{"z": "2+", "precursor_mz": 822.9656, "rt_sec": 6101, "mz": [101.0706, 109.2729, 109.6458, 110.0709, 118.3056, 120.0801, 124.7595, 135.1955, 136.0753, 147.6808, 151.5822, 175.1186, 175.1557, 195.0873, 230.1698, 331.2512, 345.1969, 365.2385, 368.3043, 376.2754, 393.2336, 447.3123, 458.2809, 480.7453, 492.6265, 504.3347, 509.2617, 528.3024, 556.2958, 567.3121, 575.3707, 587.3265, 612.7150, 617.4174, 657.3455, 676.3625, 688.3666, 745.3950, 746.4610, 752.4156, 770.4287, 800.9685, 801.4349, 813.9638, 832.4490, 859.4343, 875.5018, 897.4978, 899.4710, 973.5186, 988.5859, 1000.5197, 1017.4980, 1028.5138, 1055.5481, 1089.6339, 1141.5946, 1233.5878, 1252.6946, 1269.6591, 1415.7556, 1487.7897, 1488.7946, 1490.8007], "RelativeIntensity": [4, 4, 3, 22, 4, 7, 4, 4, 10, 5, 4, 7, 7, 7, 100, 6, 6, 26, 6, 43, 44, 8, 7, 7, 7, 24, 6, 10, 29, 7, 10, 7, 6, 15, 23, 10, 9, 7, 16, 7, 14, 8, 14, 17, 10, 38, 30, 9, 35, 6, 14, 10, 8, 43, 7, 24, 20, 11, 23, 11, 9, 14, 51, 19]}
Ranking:
- (+229.16)-YYTLEEIQK(+229.16) (prob. 0.99)
Mass error: -0.6 ppm | Backbone bonds with an ion: 8 of 8 | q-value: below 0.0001 | Observed mass: 1643.917 Da
Identified fragments:
| m/z | ion |
|---|---|
| 101.0706 | imm(Q) |
| 136.0753 | imm(Y) |
| 230.1698 | whole tag |
| 365.2385 | a1 |
| 376.2754 | y1 |
| 393.2336 | b1 |
| 504.3347 | y2 |
| 528.3024 | a2 |
| 556.2958 | b2 |
| 617.4174 | y3 |
| 657.3455 | b3 |
| 746.4610 | y4 |
| 752.4156 | b4-H2O |
| 770.4287 | b4 |
| 813.9638 | precursor-H2O^2+ |
| 875.5018 | y5 |
| 899.4710 | b5 |
| 988.5859 | y6 |
| 1000.5197 | a6 |
| 1028.5138 | b6 |
| 1089.6339 | y7 |
| 1141.5946 | b7 |
| 1252.6946 | y8 |
| 1269.6591 | b8 |

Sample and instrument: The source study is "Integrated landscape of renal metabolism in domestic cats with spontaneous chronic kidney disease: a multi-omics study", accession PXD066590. The material is from Felis catus. Conditions of this sample: material: kidney medulla. Protein cleavage by trypsin. What were the spectra measured on? Orbitrap Fusion Lumos.